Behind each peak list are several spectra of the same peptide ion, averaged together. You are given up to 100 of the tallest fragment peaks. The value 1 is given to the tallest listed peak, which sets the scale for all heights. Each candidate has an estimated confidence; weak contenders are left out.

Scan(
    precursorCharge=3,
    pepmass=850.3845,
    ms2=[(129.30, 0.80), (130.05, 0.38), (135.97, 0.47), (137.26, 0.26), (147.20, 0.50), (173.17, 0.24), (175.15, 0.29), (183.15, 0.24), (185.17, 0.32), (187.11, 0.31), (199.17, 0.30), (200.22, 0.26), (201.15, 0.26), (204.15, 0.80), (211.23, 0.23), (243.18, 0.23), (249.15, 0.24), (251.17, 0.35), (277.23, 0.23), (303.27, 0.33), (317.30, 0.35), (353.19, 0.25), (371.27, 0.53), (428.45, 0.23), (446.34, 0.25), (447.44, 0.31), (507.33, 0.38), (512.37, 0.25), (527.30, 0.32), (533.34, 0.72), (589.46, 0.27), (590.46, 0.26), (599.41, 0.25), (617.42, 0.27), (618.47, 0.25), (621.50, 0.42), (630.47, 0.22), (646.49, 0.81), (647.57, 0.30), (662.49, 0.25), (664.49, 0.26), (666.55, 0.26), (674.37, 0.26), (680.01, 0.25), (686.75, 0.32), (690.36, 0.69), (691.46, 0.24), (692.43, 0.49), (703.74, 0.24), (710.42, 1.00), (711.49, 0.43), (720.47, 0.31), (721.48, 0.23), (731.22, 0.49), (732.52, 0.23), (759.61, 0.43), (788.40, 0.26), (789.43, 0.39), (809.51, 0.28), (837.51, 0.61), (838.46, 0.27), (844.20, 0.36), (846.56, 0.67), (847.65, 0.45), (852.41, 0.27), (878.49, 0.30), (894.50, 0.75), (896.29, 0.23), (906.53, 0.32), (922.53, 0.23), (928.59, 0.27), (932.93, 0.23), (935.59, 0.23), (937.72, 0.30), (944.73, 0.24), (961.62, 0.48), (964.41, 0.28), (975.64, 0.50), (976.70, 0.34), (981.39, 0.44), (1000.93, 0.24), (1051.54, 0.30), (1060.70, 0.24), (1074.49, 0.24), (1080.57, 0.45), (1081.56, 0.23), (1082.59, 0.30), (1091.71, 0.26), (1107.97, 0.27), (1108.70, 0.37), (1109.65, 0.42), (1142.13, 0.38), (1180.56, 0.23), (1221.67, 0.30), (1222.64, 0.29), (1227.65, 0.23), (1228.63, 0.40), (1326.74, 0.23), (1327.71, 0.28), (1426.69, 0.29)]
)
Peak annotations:
y1 147.20
y2 204.15
y3 317.30
y4 446.34
y5 533.34
y6 646.49
y7 759.61
y8 846.56
y9 975.64
b2 251.17
b4 527.30
b5 690.36
b6 837.51
b7 894.50
b8 981.39
b9 1082.59
b10++ 599.41
b14++ 852.41
b10-NH3 1180.56
imm Y 135.97
y6 13C 647.57
b5 13C 691.46
b6 13C 838.46
y8 13C 847.65
y9 13C 976.70
Match: HLEM[+15.9949]YFGSTN[+0.9840]DDFESLLSEIGK
Estimated confidence: 99%
Runners-up: n/a
Mods: oxidation on M4 and deamidation on N10 | Chemical formula: C112H165N25O41S | Intensity explained: 33% | Cleavages seen: 17 of 21 | Order not fixed by the main ion series: H1-L2, E3-M4, D11-F13

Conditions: Sample from Zea mays. Fragmentation type: HCD. Fragment m/z values are accurate only to about 0.5.